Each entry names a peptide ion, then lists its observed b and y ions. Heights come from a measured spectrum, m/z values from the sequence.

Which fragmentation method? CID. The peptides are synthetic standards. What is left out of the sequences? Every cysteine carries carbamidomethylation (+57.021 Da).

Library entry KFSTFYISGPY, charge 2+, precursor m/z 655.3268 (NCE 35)
276.171 <20> "b2"
279.134 <540> "y2"
336.155 <190> "y3"
363.203 <20> "b3"
423.187 <390> "y4"
464.250 <50> "b4"
536.271 <320> "y5"
564.790 <150> "b10^2+"
611.319 <290> "b5"
699.335 <340> "y6"
774.382 <370> "b6"
846.403 <100> "y7"
887.466 <1000> "b7"
947.451 <50> "y8"
974.498 <390> "b8"
1031.520 <430> "b9"
1034.483 <50> "y9"
1128.572 <50> "b10"

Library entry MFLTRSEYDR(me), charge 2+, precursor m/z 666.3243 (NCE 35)
189.135 <50> "y1"
279.116 <80> "b2"
304.162 <10> "y2"
392.200 <40> "b3"
420.204 <20> "y6^2+"
467.225 <220> "y3"
470.728 <30> "y7^2+"
493.248 <10> "b4"
527.270 <40> "y8^2+"
572.261 <10> "b9^2+"
596.267 <40> "y4"
600.804 <30> "y9^2+"
649.349 <140> "b5"
683.299 <170> "y5"
736.381 <20> "b6"
865.424 <280> "b7"
1028.487 <60> "b8"
1143.514 <1000> "b9"

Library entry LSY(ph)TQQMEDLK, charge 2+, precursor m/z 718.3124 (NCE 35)
260.197 <280> "y2"
375.224 <280> "y3"
382.186 <20> "y6^2+"
444.153 <250> "b3"
446.216 <30> "y7^2+"
496.740 <30> "y8^2+"
504.266 <450> "y4"
545.201 <290> "b4"
618.254 <220> "y9^2+"
635.307 <970> "y5"
661.770 <430> "y10^2+"
673.259 <310> "b5"
763.365 <630> "y6"
801.318 <300> "b6"
891.424 <480> "y7"
932.358 <190> "b7"
992.472 <1000> "y8"
1061.401 <130> "b8"
1176.428 <500> "b9"
1235.501 <540> "y9"
1289.512 <210> "b10"
1322.533 <130> "y10"

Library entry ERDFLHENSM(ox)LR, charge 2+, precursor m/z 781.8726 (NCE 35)
401.178 <250> "b3"
636.313 <250> "y5"
717.351 <1000> "y11^2+"
765.356 <250> "y6"
927.432 <250> "b7"
1162.567 <250> "y9"

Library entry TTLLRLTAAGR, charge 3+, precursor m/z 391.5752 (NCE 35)
175.119 <70> "y1"
203.103 <120> "b2"
303.178 <20> "y3"
349.732 <10> "b6^2+"
372.727 <20> "y7^2+"
374.215 <50> "y4"
400.255 <20> "b7^2+"
429.271 <180> "b4"
435.774 <10> "b8^2+"
475.262 <10> "y5"
485.811 <1000> "y9^2+"
536.335 <60> "y10^2+"

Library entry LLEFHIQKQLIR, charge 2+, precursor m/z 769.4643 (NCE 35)
288.203 <67> "y2"
356.218 <67> "b3"
401.287 <100> "y3"
503.286 <33> "b4"
505.295 <67> "b8^2+"
518.325 <133> "y8^2+"
529.346 <400> "y4"
569.324 <67> "b9^2+"
591.859 <1000> "y9^2+"
625.866 <67> "b10^2+"
640.345 <500> "b5"
656.380 <633> "y10^2+"
657.441 <533> "y5"
682.408 <67> "b11^2+"
712.922 <267> "y11^2+"
753.429 <800> "b6"
785.499 <700> "y6"
881.488 <233> "b7"
898.583 <700> "y7"
1009.583 <167> "b8"
1035.642 <500> "y8"
1137.641 <67> "b9"
1182.711 <167> "y9"
1250.726 <67> "b10"
1311.753 <67> "y10"
1363.810 <133> "b11"

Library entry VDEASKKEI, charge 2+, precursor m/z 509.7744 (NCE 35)
215.103 <180> "b2"
315.658 <100> "b6^2+"
338.205 <40> "y6^2+"
344.145 <80> "b3"
379.706 <60> "b7^2+"
389.239 <180> "y3"
402.727 <1000> "y7^2+"
415.182 <80> "b4"
444.227 <400> "b8^2+"
460.240 <480> "y8^2+"
502.214 <60> "b5"
517.334 <20> "y4"
604.366 <180> "y5"
675.404 <200> "y6"
758.404 <160> "b7"
804.446 <180> "y7"
887.447 <20> "b8"

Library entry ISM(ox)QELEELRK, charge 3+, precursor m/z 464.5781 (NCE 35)
201.123 <40> "b2"
273.174 <20> "y4^2+"
394.237 <50> "y6^2+"
416.298 <20> "y3"
458.759 <100> "y7^2+"
522.788 <50> "y8^2+"
545.341 <30> "y4"
596.306 <360> "y9^2+"
605.260 <30> "b5"
623.311 <10> "b10^2+"
639.822 <1000> "y10^2+"
674.383 <20> "y5"

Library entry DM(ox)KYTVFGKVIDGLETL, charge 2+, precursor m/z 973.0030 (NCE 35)
362.192 <42> "y3"
391.165 <62> "b3"
532.298 <167> "y5"
554.228 <188> "b4"
593.302 <42> "b10^2+"
596.335 <21> "y11^2+"
647.325 <146> "y6"
649.844 <62> "b11^2+"
655.276 <188> "b5"
696.393 <62> "y13^2+"
707.358 <167> "b12^2+"
735.869 <62> "b13^2+"
754.344 <438> "b6"
760.409 <333> "y7"
777.924 <62> "y14^2+"
792.411 <479> "b14^2+"
841.972 <479> "y15^2+"
856.932 <750> "b15^2+"
859.477 <229> "y8"
901.412 <396> "b7"
907.456 <979> "b16^2+"
915.490 <1000> "y16^2+"
958.434 <83> "b8"
987.572 <104> "y9"
1044.594 <583> "y10"
1086.529 <229> "b9"
1185.597 <333> "b10"
1191.662 <896> "y11"
1290.730 <250> "y12"
1298.681 <792> "b11"
1391.778 <333> "y13"
1413.708 <1000> "b12"
1470.730 <62> "b13"
1554.841 <229> "y14"
1583.814 <188> "b14"
1712.856 <42> "b15"

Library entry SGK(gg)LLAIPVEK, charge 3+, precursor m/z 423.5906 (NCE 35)
147.113 <10> "y1"
236.642 <330> "y4^2+"
250.645 <20> "b4^2+"
293.184 <360> "y5^2+"
307.187 <320> "b5^2+"
328.703 <140> "y6^2+"
342.706 <190> "b6^2+"
375.224 <20> "y3"
385.245 <530> "y7^2+"
387.199 <40> "b3"
399.248 <780> "b7^2+"
441.787 <20> "y8^2+"
447.774 <10> "b8^2+"
472.277 <1000> "y4"
500.283 <90> "b4"
561.830 <20> "b10^2+"
562.856 <20> "y9^2+"
585.361 <170> "y5"
613.367 <80> "b5"
656.398 <310> "y6"
684.404 <240> "b6"
769.482 <20> "y7"
797.488 <80> "b7"

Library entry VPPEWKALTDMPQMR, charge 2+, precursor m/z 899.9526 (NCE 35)
404.721 <20> "b7^2+"
423.224 <20> "b4"
531.271 <130> "y4"
609.303 <100> "b5"
662.311 <570> "y5"
688.844 <60> "y11^2+"
737.398 <70> "b6"
753.366 <10> "y12^2+"
777.338 <90> "y6"
801.892 <300> "y13^2+"
808.435 <60> "b7"
850.418 <1000> "y14^2+"
878.386 <180> "y7"
921.519 <90> "b8"
991.470 <140> "y8"
1022.567 <60> "b9"
1062.507 <290> "y9"
1137.594 <290> "b10"
1190.602 <130> "y10"
1268.634 <90> "b11"
1376.681 <70> "y11"
1505.724 <30> "y12"
1602.777 <160> "y13"
1624.786 <10> "b14"

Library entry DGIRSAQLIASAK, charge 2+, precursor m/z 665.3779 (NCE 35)
305.182 <20> "y3"
376.219 <40> "y4"
421.230 <30> "b8^2+"
477.772 <20> "b9^2+"
489.303 <20> "y5"
513.291 <20> "b10^2+"
600.310 <30> "b6"
602.387 <20> "y6"
607.864 <1000> "y12^2+"
728.369 <40> "b7"
841.453 <70> "b8"
888.515 <20> "y9"
954.537 <70> "b9"
1025.574 <50> "b10"
1112.606 <30> "b11"
1183.643 <60> "b12"

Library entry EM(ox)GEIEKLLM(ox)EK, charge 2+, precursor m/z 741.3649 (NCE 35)
276.155 <154> "y2"
277.085 <77> "b2"
423.191 <308> "y3"
463.149 <154> "b4"
510.294 <154> "y8^2+"
530.273 <77> "b9^2+"
536.275 <308> "y4"
576.233 <154> "b5"
603.791 <231> "b10^2+"
649.359 <385> "y5"
668.312 <1000> "b11^2+"
676.844 <1000> "y11^2+"
705.276 <385> "b6"
777.454 <385> "y6"
906.496 <385> "y7"
946.455 <154> "b8"
1019.581 <308> "y8"
1059.539 <231> "b9"
1205.645 <231> "y10"
1335.617 <77> "b11"

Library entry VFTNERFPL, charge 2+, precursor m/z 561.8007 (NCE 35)
229.155 <40> "y2"
247.144 <290> "b2"
266.666 <20> "y4^2+"
331.187 <40> "y5^2+"
348.192 <100> "b3"
374.193 <30> "b6^2+"
376.223 <20> "y3"
388.208 <40> "y6^2+"
438.732 <260> "y7^2+"
447.727 <150> "b7^2+"
462.235 <90> "b4"
496.253 <140> "b8^2+"
512.267 <200> "y8^2+"
532.324 <810> "y4"
591.277 <220> "b5"
661.367 <170> "y5"
747.378 <30> "b6"
775.410 <200> "y6"
876.457 <1000> "y7"
894.447 <40> "b7"
1023.526 <20> "y8"